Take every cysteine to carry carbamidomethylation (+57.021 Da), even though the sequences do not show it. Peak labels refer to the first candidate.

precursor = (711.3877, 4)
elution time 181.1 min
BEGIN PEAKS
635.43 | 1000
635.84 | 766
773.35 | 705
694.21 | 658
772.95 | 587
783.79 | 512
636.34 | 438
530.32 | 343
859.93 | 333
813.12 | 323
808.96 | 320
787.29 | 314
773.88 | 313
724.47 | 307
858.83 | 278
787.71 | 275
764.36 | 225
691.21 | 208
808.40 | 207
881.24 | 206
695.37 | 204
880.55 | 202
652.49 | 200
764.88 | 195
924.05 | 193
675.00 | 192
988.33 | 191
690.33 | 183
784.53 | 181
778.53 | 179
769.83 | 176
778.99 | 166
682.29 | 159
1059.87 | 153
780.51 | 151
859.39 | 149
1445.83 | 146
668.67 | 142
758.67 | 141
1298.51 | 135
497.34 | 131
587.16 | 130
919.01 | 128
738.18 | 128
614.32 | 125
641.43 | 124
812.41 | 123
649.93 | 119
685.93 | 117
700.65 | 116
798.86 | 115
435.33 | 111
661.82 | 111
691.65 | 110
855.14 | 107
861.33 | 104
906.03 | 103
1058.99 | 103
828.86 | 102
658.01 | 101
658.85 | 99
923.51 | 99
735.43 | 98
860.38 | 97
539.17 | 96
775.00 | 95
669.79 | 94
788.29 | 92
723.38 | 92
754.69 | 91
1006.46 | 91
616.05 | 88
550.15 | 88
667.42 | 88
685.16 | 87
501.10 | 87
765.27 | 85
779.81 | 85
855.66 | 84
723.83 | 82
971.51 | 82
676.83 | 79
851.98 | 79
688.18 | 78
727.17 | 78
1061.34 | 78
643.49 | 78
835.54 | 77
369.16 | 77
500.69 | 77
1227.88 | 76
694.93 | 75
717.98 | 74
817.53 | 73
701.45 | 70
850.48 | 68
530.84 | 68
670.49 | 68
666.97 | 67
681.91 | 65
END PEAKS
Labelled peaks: 435.33: y3, 497.34: b5, 530.32: y9++, 550.15: y4, 614.32: b12++, 635.43: y11++, 649.93: b13++, 667.42: b7, 735.43: y6, 773.35: y13++, 780.51: b8, 787.29: b15++, 808.40: y14++, 817.53: y7-NH3, 858.83: y15++, 923.51: y16++, 1227.88: b12, 1298.51: b13
What it could be:
- KPGLTLGIGCETAQFPLPQVGKDLFR [very strong]
Formula: C129H208N34O36S
Calculated mass: 2841.5211 Da
Error: +0.2 ppm
Share of listed intensity explained: 24%
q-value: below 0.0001
Organism: Escherichia coli
Order taken from the database: K1-T5, L6-G7, G9-C10, Q14-F15, P16-L17, P18-V20, G21-K22, L24-R26

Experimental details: Source species: Escherichia coli. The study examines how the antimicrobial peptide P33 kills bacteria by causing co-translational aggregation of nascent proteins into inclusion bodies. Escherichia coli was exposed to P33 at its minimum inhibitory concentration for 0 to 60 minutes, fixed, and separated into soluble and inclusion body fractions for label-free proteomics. Sample details: material: cells. Enzyme: trypsin. Source instrument: LTQ Orbitrap Elite. MS2 resolution: low (0.5 m/z tolerance).